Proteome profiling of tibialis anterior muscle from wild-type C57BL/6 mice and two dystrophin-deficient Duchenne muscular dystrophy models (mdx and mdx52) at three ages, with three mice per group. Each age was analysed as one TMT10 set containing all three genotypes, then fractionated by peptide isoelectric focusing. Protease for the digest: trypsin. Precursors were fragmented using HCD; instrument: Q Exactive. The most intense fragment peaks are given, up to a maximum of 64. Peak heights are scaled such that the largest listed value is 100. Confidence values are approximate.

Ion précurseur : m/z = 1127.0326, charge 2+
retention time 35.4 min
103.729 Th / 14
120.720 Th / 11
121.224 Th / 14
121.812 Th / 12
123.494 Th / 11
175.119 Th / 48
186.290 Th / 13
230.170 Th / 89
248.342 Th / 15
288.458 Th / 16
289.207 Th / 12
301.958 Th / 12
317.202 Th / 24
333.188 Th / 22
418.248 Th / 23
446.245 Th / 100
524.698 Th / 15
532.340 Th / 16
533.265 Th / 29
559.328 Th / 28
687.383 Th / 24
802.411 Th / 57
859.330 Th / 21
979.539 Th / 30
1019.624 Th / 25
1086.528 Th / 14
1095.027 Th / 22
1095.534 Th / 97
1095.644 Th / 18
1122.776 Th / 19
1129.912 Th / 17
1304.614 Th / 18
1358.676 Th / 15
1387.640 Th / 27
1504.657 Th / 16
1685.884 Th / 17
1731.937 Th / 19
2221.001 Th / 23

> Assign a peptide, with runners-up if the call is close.
[TMT6plex]-SELQDM[Oxidation]EAQQVSEAESAR, probability 99%

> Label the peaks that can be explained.
- 175.119: y1
- 230.170: intact tag
- 289.207: a1
- 317.202: b1
- 333.188: y3
- 418.248: a2
- 446.245: b2
- 533.265: y5
- 559.328: b3
- 687.383: b4
- 802.411: b5
- 1086.528: y10-H2O
- 1095.027: p-CH4SO^2
- 1304.614: y12
- 1387.640: b10-H2O

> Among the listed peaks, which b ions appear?
b1, b2, b3, b4 and b5.

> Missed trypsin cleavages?
Missed sites: 0.

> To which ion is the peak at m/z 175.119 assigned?
For m/z 175.119, the assignment is y1: the last residue (R), charge 1+.